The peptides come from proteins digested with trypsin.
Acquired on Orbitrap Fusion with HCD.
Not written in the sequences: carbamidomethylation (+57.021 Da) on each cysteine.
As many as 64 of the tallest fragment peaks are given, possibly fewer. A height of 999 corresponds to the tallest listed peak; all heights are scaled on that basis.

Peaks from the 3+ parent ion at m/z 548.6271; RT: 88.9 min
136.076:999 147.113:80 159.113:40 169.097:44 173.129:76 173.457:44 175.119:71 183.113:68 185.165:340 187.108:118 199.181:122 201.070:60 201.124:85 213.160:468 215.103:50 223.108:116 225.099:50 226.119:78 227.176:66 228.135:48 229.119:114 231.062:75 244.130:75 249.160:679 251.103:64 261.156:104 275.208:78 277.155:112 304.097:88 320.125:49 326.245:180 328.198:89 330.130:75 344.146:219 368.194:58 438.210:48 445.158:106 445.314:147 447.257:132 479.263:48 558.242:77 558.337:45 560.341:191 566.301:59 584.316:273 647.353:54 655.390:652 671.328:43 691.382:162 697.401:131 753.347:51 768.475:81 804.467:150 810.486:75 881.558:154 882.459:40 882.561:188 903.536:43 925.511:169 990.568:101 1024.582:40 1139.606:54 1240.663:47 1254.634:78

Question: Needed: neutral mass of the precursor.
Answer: Applying (m/z − 1.00728) × 3 yields 1642.859 Da.

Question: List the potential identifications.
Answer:
#1 YIIDDVDLIHSVNK (prob. 0.99)

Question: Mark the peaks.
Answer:
ion	m/z
immonium Y	136.076
y1	147.113
y2-NH3	244.130
a2	249.160
y2	261.156
b2	277.155
internal DDV	330.130
internal IDD	344.146
internal HSVN	438.210
internal DDVD	445.158
y4	447.257
internal DLIH	479.263
y5-H2O	566.301
y5	584.316
y6	697.401
y7	810.486
y8	925.511
y9	1024.582
y10	1139.606
y11	1254.634

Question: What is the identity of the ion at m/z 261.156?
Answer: Assignment for m/z 261.156: y2, i.e. the last 2 residues (NK), charge 1+.

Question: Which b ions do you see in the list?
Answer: b2.

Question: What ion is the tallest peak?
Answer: Peak m/z 136.076 -> immonium Y: the immonium ion of tyrosine.

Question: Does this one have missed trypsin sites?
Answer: It has none.